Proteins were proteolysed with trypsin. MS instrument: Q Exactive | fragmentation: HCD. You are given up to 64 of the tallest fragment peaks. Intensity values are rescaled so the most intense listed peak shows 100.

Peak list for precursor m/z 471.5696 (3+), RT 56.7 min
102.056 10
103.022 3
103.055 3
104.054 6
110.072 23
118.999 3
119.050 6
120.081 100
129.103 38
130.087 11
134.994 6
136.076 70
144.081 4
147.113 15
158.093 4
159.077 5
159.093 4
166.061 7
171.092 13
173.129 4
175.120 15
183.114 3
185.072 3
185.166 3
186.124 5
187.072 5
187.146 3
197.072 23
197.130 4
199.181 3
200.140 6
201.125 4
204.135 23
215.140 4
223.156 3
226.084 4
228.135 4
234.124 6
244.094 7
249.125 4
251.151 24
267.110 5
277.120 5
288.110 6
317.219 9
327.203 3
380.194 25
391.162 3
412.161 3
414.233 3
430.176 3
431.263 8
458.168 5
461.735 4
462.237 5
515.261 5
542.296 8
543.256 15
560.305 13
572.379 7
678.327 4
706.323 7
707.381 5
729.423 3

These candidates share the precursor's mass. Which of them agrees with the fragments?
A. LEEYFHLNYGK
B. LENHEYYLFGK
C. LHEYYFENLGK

(C)

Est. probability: 99%
Peak annotations: 147.113 is y1; 204.135 is y2; 317.219 is y3; 431.263 is y4; 560.305 is y5; 707.381 is y6; 251.151 is b2; 380.194 is b3; 543.256 is b4; 706.323 is b5; 129.103 is y1-H2O; 130.087 is y1-NH3; 186.124 is y2-H2O; 414.233 is y4-NH3; 542.296 is y5-H2O; 223.156 is a2; 515.261 is a4; 678.327 is a5; 200.140 is internal NL-CO; 226.084 is internal EN-H2O; 228.135 is internal NL; 244.094 is internal EN; 249.125 is internal FE-CO; 267.110 is internal HE; 277.120 is internal FE; 391.162 is internal FEN; 412.161 is internal HEY-H2O; 430.176 is internal HEY; 102.056 is imm. E; 110.072 is imm. H; 120.081 is imm. F; 136.076 is imm. Y